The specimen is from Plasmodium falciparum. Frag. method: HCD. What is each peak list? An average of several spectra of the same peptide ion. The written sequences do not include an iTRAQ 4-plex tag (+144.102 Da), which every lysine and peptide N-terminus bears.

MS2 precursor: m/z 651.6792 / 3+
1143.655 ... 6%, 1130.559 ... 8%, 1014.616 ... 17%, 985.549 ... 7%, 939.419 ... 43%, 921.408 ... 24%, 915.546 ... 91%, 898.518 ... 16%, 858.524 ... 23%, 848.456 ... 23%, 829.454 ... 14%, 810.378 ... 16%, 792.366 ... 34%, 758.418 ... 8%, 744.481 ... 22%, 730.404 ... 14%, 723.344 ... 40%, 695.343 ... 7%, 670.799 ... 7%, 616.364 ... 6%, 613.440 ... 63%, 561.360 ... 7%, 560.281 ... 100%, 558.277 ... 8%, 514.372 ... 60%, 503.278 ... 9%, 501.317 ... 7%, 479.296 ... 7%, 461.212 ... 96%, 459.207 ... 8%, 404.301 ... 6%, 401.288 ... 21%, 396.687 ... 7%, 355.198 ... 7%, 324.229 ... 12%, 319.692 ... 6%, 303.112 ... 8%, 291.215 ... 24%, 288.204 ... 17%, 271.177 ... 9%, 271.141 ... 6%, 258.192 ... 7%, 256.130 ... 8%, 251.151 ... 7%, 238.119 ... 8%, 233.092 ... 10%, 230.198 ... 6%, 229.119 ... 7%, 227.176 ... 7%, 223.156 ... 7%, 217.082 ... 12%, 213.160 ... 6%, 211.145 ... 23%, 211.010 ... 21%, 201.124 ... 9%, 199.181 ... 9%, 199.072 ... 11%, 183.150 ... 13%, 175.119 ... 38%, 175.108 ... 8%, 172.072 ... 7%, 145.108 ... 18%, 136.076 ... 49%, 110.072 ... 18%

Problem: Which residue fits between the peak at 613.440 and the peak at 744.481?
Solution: Peak-to-peak difference 131.041; matches methionine (M), residue mass 131.040.

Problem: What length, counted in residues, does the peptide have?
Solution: A total of 16 residues.

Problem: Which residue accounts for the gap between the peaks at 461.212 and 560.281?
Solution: Subtraction gives 99.069, which matches the residue mass of valine (V) (99.068).

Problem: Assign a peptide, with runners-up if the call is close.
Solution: SNDVYSEVGNMVLILR
ID confidence: very strong

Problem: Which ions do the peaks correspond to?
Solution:
mz,ion
136.076,immonium Y
145.108,tag ion
172.072,GN internal
175.119,y1
199.072,SE-H2O internal
199.181,LI-CO internal
201.124,EV-CO internal
213.160,VL internal
217.082,SE internal
227.176,LI internal
229.119,EV internal
271.141,VGN internal
271.177,y2-NH3
288.204,y2
303.112,GNM internal
401.288,y3
461.212,b3
514.372,y4
560.281,b4
613.440,y5
695.343,a5
723.344,b5
744.481,y6
792.366,b6-H2O
810.378,b6
858.524,y7
898.518,y8-NH3
915.546,y8
921.408,b7-H2O
939.419,b7
1014.616,y9
1143.655,y10

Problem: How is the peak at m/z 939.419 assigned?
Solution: What appears at m/z 939.419 is b7, namely the first 7 residues (SNDVYSE), charge 1+.

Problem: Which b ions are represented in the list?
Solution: b3, b4, b5, b6 and b7.

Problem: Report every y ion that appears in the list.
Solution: y1, y2, y3, y4, y5, y6, y7, y8, y9 and y10.